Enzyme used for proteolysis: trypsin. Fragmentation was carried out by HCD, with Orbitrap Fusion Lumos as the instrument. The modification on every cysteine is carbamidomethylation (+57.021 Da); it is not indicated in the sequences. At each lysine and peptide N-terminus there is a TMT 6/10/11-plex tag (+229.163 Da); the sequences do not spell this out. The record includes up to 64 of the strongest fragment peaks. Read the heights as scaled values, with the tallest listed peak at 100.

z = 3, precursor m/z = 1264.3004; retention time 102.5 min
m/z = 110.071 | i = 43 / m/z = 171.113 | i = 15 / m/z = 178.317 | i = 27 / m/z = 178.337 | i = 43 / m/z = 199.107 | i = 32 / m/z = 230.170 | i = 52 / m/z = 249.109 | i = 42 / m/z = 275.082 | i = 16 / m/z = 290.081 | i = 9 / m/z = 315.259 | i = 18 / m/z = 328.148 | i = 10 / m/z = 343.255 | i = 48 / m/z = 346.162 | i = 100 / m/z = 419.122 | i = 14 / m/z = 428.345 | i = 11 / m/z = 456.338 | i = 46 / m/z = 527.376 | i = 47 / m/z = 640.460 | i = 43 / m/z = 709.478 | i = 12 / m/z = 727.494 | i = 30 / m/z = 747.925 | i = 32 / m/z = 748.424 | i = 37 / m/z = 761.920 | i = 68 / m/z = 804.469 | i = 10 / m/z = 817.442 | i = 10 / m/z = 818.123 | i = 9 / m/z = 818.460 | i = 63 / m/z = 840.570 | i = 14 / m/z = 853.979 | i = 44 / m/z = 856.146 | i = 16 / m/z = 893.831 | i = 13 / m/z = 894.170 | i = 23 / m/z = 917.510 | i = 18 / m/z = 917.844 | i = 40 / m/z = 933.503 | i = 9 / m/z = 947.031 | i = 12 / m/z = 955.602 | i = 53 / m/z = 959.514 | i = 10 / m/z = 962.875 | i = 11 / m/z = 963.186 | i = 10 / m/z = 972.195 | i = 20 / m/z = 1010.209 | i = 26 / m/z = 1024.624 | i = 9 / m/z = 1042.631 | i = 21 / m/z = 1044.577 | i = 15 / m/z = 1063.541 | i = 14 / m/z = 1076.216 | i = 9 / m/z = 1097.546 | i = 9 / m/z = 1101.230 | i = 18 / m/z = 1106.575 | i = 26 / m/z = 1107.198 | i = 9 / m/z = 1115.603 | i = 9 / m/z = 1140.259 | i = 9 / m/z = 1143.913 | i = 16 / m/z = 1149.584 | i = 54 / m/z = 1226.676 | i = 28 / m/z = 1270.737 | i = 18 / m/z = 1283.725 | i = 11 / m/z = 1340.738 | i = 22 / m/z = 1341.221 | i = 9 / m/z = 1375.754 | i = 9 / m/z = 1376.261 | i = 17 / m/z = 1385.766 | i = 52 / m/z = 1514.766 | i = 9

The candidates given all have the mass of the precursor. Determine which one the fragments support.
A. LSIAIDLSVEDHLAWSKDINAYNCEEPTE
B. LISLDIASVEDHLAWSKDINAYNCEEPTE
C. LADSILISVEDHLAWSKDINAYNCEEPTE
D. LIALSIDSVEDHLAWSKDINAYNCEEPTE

Answer: D
Matched b and y ions: 14 for A, 14 for B, 13 for C and 18 for D.

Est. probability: 99%
Explained peaks: y2 (249.109), y3 (346.162), b1 (343.255), b2 (456.338), b3 (527.376), b4 (640.460), b5 (727.494), b6 (840.570), b7 (955.602), b8 (1042.631), b10 (1270.737), b11 (1385.766), b12^2 (761.920), b13^2 (818.460), b14^2 (853.979), b15^2 (947.031), b18^2 (1226.676), b21^2 (1375.754), y3-H2O (328.148), b5-H2O (709.478), b8-H2O (1024.624), a1 (315.259), a2 (428.345), int(PT-CO) (171.113), int(PT) (199.107), int(NC) (275.082), int(CE) (290.081), int(CEE) (419.122), imm(H) (110.071), cleaved tag (230.170), b21^2 M+1 (1376.261)